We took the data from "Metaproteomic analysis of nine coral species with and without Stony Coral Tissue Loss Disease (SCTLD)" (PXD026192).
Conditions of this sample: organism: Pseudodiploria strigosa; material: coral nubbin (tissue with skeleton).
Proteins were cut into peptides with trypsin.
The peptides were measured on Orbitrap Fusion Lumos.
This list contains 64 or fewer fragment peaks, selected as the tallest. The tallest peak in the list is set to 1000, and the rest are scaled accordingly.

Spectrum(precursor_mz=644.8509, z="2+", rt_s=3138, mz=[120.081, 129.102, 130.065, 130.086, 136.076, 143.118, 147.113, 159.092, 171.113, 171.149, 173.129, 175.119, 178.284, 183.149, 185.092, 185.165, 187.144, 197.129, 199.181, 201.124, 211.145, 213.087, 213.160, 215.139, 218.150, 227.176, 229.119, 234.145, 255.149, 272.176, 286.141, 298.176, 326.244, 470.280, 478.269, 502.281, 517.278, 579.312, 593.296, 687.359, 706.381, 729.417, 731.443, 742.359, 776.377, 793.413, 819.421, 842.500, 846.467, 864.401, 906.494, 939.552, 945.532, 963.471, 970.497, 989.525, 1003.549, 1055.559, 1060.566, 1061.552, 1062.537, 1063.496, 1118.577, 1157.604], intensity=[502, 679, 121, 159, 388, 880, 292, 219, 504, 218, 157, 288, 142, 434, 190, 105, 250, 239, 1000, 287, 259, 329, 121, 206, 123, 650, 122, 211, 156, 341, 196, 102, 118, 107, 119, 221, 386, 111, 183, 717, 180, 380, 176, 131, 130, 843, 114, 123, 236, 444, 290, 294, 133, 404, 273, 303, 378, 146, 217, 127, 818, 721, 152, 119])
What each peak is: 147.11: y1 | 218.15: y2 | 478.27: y4 | 593.30: y5 | 706.38: y6 | 793.41: y7 | 906.49: y8 | 1003.55: y9 | 502.28: y9^2 | 1118.58: y10 | 171.11: b2 | 286.14: b3 | 129.10: y1-18 | 130.09: y1-17 | 201.12: y2-17 | 729.42: y7-64 | 842.50: y8-64 | 939.55: y9-64 | 470.28: y9-64^2 | 143.12: a2 | 298.18: int(PLS)
Proposed sequence: GIDPLSLDM[Oxidation]LAK (prob. 90%)
Mods: oxidation on M9; Molecular formula: C56H97N13O19S; Mass error: +9.9 ppm; Share of listed intensity explained: 34%; Stretches of unproven order: G1-I2, M9-L10